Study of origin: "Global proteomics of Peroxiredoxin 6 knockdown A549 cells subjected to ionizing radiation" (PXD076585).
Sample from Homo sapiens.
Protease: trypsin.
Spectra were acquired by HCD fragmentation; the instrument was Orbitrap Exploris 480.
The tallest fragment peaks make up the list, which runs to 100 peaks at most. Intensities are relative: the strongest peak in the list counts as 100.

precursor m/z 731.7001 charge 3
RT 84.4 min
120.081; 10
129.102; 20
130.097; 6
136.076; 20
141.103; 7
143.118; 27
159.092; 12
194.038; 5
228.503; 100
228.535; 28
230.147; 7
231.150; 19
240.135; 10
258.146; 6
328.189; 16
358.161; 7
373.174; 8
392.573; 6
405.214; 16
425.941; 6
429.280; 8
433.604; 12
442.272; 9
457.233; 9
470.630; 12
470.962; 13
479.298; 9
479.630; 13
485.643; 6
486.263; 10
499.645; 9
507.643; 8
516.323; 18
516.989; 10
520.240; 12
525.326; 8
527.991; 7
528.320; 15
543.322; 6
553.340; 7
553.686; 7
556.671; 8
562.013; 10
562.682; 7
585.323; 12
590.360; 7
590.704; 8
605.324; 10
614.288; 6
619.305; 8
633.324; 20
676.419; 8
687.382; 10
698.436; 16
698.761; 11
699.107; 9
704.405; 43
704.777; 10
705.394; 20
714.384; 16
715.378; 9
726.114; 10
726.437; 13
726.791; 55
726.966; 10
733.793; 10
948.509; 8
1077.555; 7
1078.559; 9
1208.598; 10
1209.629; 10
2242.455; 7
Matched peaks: 129.10 y_1-H2O | 136.08 imm(Y) | 143.12 a_2 | 159.09 imm(W) | 429.28 y_3 | 543.32 y_4 | 948.51 y_7 | 1077.56 y_8 | 1078.56 y_8 isotope | 1208.60 y_9
Suggested sequence: GIIWGEDTLMEYLENPK[Carbamidomethyl]K, weak, 40%
Observed mass: 2192.078 Da